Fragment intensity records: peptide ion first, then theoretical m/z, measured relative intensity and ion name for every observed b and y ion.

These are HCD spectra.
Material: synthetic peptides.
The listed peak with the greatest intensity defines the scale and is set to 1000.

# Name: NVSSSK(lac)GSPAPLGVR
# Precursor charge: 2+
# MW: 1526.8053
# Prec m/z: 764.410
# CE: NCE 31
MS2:
175.1190 : 149 y1
214.1186 : 642 b2
274.1874 : 45 y2
301.1506 : 153 b3
331.2088 : 125 y3
355.2214 : 8 y7^2
388.1827 : 33 b4
444.2929 : 8 y4
475.2147 : 29 b5
527.3062 : 48 y10^2
541.3456 : 334 y5
570.8222 : 34 y11^2
612.3828 : 33 y6
614.3383 : 13 y12^2
657.8542 : 15 y13^2
675.3308 : 41 b6
709.4355 : 928 y7
732.3522 : 26 b7
796.4676 : 327 y8
819.3843 : 33 b8
853.4890 : 1000 y9
987.4742 : 9 b10
1053.6051 : 289 y10
1084.5270 : 4 b11
1140.6372 : 345 y11
1227.6692 : 232 y12
1314.7012 : 482 y13
1353.7009 : 7 b14

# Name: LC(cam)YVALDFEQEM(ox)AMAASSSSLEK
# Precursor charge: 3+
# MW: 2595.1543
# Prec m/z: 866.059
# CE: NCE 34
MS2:
147.1128 : 423 y1
276.1554 : 318 y2
389.2395 : 138 y3
476.2715 : 281 y4
541.2634 : 43 y11^2
563.3035 : 196 y5
650.3356 : 314 y6
737.3676 : 680 y7
808.4047 : 1000 y8
879.4418 : 664 y9
938.9006 : 61 y17^2
995.4426 : 121 y18^2
1030.9612 : 391 y19^2
1080.4954 : 349 y20^2
1162.0271 : 740 y21^2
1239.5714 : 445 b10
1368.6140 : 266 b11

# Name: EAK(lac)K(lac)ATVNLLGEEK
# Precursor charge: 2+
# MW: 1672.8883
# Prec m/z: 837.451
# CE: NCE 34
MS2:
147.1128 : 183 y1
201.0870 : 39 b2
276.1554 : 139 y2
401.2031 : 531 b3
462.2195 : 507 y4
575.3035 : 313 y5
601.3192 : 30 b4
688.3876 : 117 y6
737.4116 : 56 y12^2
773.4039 : 204 b6
802.4305 : 386 y7
901.4989 : 201 y8
1002.5466 : 566 y9
1073.5837 : 1000 y10
1273.6998 : 502 y11
1473.8159 : 25 y12

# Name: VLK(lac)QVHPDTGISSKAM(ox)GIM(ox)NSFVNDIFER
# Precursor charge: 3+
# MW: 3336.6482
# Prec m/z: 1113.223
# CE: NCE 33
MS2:
175.1190 : 1000 y1
304.1616 : 299 y2
451.2299 : 614 y3
564.3140 : 362 y4
679.3409 : 296 y5
694.3192 : 278 y11^2
793.3839 : 811 y6
892.4523 : 717 y7
1039.5208 : 471 y8
1126.5527 : 497 y9
1240.5957 : 702 y10
1387.6311 : 672 y11
1557.7366 : 266 y13

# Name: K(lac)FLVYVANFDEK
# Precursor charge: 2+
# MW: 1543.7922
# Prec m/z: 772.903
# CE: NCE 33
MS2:
147.1128 : 96 y1
276.1554 : 174 y2
348.1918 : 866 b2
391.1823 : 157 y3
447.2602 : 27 b7^2
461.2758 : 1000 b3
538.2507 : 220 y4
560.3442 : 67 b4
652.2937 : 252 y5
723.3308 : 496 y6
723.4076 : 27 b5
822.3992 : 291 y7
985.4625 : 701 y8
1084.5310 : 381 y9
1197.6150 : 379 y10
1344.6835 : 83 y11

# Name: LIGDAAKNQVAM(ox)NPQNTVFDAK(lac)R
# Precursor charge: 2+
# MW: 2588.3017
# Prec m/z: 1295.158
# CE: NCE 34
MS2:
175.1190 : 1000 y1
446.2722 : 963 y3
541.2980 : 262 b6
541.3036 : 262 b11^2
561.2991 : 436 y4
708.3675 : 550 y5
908.4836 : 306 y7
1022.5266 : 276 y8

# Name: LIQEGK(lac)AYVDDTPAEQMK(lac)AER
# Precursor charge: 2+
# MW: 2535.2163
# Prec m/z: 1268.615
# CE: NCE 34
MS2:
175.1190 : 402 y1
227.1754 : 154 b2
304.1616 : 97 y2
355.2340 : 252 b3
375.1987 : 237 y3
484.2766 : 70 b4
575.3148 : 179 y4
706.3552 : 210 y5
741.4141 : 58 b6
834.4138 : 274 y6
963.4564 : 124 y7
1034.4935 : 67 y8
1131.5463 : 1000 y9
1232.5940 : 750 y10
1347.6208 : 451 y11
1462.6478 : 759 y12
1561.7163 : 561 y13
1724.7795 : 454 y14
1795.8167 : 407 y15

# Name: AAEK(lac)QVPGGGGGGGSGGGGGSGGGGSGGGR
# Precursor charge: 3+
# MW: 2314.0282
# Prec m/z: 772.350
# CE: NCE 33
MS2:
175.1190 : 383 y1
472.2402 : 201 b4
600.2988 : 256 b5
604.2798 : 223 y8
661.3012 : 542 y9
699.3672 : 374 b6
731.8043 : 250 y22^2
748.3333 : 191 y10
805.3547 : 179 y11
808.8414 : 1000 y24^2
862.3762 : 144 y12
919.3976 : 202 y13
976.4191 : 162 y14
1033.4406 : 310 y15

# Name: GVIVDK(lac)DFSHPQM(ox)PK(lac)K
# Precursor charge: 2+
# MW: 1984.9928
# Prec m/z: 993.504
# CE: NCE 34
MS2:
147.1128 : 333 y1
157.0972 : 310 b2
270.1812 : 1000 b3
347.2289 : 203 y2
369.2496 : 146 b4
444.2816 : 949 y3
591.3171 : 186 y4
809.3825 : 157 y12^2
816.4284 : 901 y6
858.9167 : 122 y13^2
1170.5790 : 246 b10
1302.6147 : 271 y10
1395.6903 : 148 b12
1617.7577 : 209 y12

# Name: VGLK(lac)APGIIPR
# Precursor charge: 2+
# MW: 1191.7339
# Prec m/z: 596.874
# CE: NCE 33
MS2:
157.0972 : 84 b2
175.1190 : 67 y1
270.1812 : 45 b3
272.1717 : 89 y2
326.7107 : 41 y6^2
385.2558 : 47 y3
462.2873 : 10 y8^2
470.2973 : 60 b4
498.3398 : 11 y4
518.8293 : 10 y9^2
541.3344 : 41 b5
555.3613 : 51 y5
652.4141 : 1000 y6
723.4512 : 540 y7
808.4927 : 5 b8
923.5673 : 221 y8
1036.6514 : 24 y9
1093.6729 : 52 y10

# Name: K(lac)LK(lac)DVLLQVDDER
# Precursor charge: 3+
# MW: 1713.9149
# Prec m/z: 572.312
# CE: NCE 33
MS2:
175.1190 : 542 y1
304.1616 : 979 y2
314.2074 : 254 b2
419.1885 : 304 y3
514.3235 : 194 b3
534.2155 : 562 y4
629.3505 : 423 b4
633.2839 : 1000 y5
728.4189 : 635 b5
761.3424 : 752 y6
841.5029 : 468 b6
874.4265 : 342 y7

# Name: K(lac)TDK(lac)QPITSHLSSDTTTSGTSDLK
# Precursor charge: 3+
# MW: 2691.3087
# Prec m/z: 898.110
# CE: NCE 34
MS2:
147.1128 : 527 y1
260.1969 : 593 y2
302.1711 : 1000 b2
417.1980 : 444 b3
462.2558 : 421 y4
745.3727 : 608 b5
974.4789 : 421 y19^2
1125.5270 : 229 y11
1299.5911 : 853 y13
1412.6750 : 507 y14